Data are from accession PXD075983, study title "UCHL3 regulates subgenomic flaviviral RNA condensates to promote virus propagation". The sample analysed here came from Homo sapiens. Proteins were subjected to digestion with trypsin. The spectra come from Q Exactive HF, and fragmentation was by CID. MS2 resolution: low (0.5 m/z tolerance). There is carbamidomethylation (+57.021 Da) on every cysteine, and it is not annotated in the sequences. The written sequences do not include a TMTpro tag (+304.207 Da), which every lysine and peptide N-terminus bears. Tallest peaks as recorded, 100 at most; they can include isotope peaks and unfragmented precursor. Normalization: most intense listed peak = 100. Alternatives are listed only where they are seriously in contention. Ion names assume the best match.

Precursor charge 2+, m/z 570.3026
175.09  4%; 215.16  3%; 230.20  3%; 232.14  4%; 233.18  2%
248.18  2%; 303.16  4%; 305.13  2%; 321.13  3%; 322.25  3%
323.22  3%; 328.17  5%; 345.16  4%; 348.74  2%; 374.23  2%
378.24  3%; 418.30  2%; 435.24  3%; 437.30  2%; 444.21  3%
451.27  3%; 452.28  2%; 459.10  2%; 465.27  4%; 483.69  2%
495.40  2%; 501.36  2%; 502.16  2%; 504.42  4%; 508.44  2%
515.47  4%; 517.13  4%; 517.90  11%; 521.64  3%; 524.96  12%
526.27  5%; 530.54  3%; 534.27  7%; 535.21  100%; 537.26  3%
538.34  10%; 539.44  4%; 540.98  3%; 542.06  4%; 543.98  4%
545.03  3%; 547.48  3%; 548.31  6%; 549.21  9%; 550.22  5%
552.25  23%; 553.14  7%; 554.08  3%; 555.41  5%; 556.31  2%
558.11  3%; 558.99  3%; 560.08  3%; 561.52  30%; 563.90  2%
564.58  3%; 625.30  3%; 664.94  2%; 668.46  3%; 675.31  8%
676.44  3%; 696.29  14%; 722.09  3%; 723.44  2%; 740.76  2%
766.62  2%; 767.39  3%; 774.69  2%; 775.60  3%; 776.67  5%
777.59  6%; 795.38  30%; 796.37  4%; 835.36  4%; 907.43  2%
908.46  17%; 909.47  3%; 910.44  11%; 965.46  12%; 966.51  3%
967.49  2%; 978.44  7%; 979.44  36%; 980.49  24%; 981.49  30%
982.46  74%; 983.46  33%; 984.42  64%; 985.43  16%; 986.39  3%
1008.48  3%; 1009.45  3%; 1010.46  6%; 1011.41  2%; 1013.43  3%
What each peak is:
175.09 y1
232.14 y2
328.17 y3-17
345.16 y3
444.21 y4
465.27 b1
561.52 precursor-18^2
625.30 b2
675.31 y6
676.44 y6 M+1
696.29 b3
795.38 b4
796.37 b4 M+1
908.46 b5
909.47 b5 M+1
965.46 b6
966.51 b6 M+1
Ranking: {"CCAVLGR": "strong, 90%"}
Modifications: only the fixed ones
Precursor error: -0.5 ppm
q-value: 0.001
Neutral mass: 1138.591 Da
Order not shown by the fragments: none